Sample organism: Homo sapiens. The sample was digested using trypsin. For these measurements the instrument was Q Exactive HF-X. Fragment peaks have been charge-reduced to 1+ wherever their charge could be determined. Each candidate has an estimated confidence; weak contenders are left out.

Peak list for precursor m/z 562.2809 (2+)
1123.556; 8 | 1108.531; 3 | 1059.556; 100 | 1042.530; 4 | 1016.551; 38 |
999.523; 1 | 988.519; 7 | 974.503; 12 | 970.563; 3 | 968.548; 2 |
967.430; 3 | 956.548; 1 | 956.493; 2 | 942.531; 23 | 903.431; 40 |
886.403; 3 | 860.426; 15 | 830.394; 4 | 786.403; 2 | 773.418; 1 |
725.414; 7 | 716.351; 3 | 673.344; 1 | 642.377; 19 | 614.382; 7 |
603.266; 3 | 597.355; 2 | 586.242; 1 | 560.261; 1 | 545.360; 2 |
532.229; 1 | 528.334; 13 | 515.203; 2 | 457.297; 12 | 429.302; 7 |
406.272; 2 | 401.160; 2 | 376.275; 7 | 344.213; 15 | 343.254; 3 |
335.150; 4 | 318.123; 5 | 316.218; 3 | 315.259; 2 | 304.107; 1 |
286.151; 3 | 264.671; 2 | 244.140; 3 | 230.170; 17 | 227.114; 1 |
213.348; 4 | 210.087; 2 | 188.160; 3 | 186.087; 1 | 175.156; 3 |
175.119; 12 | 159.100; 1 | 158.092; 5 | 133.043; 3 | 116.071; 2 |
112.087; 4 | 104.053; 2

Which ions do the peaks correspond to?
104.053	imm(M)
112.087	imm(R-NH3)
133.043	imm(C(cam))
158.092	y1-NH3+
175.119	y1+
230.170	cleaved tag
316.218	a1+
318.123	y2-NH3+
335.150	y2+
344.213	b1+
429.302	a2+
457.297	b2+
528.334	b3+
532.229	y4-CH4SO+
603.266	y5-CH4SO+
614.382	a4+
642.377	b4+
716.351	y6-CH4SO+
725.414	b5-CH4SO+
1123.556	precursor+

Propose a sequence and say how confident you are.
[TMT6plex]-NIANM[Oxidation]C[Carbamidomethyl]R
Probability correct: 99%

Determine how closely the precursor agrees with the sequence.
Compared with the calculated m/z (562.2811), the error amounts to -0.4 ppm.

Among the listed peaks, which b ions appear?
b1, b2, b3 and b4.

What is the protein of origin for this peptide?
Gastrokine-1 (GKN1, Q9NS71), residues 137 to 143.